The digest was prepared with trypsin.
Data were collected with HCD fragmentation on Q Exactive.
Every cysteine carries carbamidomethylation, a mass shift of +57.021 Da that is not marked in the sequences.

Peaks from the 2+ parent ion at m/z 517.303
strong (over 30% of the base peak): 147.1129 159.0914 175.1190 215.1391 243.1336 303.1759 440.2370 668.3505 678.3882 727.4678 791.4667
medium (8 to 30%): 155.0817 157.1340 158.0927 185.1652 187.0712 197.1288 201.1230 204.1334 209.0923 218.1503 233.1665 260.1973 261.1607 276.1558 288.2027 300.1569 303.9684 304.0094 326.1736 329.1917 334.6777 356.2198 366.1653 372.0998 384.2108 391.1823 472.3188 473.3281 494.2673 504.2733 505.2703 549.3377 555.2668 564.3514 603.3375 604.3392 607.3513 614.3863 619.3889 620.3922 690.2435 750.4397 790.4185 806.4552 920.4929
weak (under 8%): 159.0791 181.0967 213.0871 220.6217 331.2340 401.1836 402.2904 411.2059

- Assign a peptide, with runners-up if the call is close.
  - LELALSM[+15.9949]IK (confidence 0.99)

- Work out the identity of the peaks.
  a2 at 215.1391 | b2 at 243.1336 | y7 at 791.4667 | y6 at 678.3882 | y1 at 147.1129 | y6-64 at 614.3863 | y5 at 607.3513 | y4 at 494.2673 | y2 at 260.1973 | b3 at 356.2198

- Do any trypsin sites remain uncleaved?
  There are none.

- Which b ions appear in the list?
  b2 and b3.